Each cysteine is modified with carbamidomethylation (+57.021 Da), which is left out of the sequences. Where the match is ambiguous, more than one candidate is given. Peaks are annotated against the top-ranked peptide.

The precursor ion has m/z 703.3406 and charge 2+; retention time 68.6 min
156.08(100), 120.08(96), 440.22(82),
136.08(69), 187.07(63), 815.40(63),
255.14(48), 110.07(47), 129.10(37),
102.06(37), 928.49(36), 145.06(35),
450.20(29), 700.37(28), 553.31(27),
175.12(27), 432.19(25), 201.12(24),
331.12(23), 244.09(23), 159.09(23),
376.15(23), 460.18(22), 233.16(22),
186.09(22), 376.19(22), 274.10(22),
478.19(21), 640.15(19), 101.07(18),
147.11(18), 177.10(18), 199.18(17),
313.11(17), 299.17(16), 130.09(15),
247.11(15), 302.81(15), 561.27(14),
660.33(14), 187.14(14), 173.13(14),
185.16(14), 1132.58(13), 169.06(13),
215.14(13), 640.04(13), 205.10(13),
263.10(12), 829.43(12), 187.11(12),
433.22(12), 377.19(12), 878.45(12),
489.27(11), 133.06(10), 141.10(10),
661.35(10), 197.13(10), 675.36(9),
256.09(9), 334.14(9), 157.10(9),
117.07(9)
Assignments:
- 101.07: immonium Q
- 102.06: immonium E
- 110.07: immonium H
- 117.07: a2+
- 120.08: immonium F
- 145.06: b2+
- 156.08: y1+
- 169.06: internal GE-H2O
- 177.10: internal GF-CO
- 186.09: internal GQ
- 187.07: internal GE
- 205.10: internal GF
- 244.09: internal GEG
- 255.14: y2+
- 256.09: b3-H2O+
- 263.10: internal DF
- 274.10: b3+
- 299.17: internal IGQ
- 313.11: b4-H2O+
- 331.12: b4+
- 334.14: internal EGF
- 440.22: y4+
- 450.20: a5+
- 460.18: b5-H2O+
- 478.19: b5+
- 553.31: y5+
- 700.37: y6+
- 815.40: y7+
- 928.49: y8+
- 1132.58: y10+
Candidate: SGEGFIDFIGQVH
Probability: 0.99
PTMs: none
Monoisotopic mass: 1404.6674 Da
Mass error: -0.5 ppm
Intensity explained: 62%
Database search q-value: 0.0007
Precursor neutral mass: 1404.667 Da
Cleavage: one end was not made by the enzyme

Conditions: Species in the dataset: Mus musculus and Rattus norvegicus. Experimental condition: genotype: T178B knockdown (shRNA); treatment: affinity purification with anti-PTPRS; method: Q Exactive HF-X, HCD top25. Digestion was done with trypsin.